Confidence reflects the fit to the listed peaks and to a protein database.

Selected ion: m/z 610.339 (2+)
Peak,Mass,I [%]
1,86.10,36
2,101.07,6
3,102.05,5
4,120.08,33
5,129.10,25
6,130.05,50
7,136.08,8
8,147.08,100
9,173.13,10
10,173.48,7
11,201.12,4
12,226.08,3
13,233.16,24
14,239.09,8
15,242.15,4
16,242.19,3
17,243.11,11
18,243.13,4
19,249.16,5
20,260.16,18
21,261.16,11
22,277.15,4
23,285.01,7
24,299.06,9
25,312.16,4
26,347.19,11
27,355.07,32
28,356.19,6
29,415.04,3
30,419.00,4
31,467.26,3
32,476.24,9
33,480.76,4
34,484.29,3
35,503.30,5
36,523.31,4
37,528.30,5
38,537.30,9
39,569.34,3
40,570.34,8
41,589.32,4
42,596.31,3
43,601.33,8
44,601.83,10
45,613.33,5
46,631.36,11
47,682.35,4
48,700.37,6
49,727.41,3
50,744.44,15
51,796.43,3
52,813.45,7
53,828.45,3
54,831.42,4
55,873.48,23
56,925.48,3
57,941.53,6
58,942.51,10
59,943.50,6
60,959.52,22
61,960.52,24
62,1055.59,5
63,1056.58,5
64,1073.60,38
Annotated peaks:
y1 +Q 147.08
y2 +L 260.16
y3 +S 347.19
y4 +E 476.24
y5 +L 589.32
y7 +NQ 831.42
y8 +K 959.52
b2 +FL 261.16
b4 +KN 503.30
b5 +Q 631.36
b6 +L 744.44
b7 +E 873.48
b8 +S 960.52
b8 2+ 480.76
b9 +L 1073.60
b9 2+ 537.30
y1-NH3 130.05
y2-H2O 242.15
y2-NH3 243.13
b6-NH3 727.41
b8-H2O 942.51
b9-H2O 1055.59
b9-NH3 1056.58
b9-H2O 2+ 528.30
a2 233.16
p-H2O 2+ 601.33
p-NH3 2+ 601.83
internal-SL-CO 173.13
internal-SL 201.12
internal-LK 242.19
internal-NQ 243.11
internal-NQL 356.19
internal-LKNQ 484.29
immonium L/I 86.10
immonium Q 101.07
immonium E 102.05
immonium F 120.08
Best hit: FLKNQLESLQ 99%
Mods: none | Theoretical neutral mass: 1218.6608 Da | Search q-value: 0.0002 | Protein match: SLC35A4 upstream open reading frame protein (SLC35A4, L0R6Q1) | Organism: Homo sapiens | Residues whose order the peaks leave open: F1-L2

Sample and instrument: The sample was taken from Homo sapiens. The peptides were measured without protease digestion. The instrument in this experiment was Orbitrap Fusion; ions were fragmented by HCD.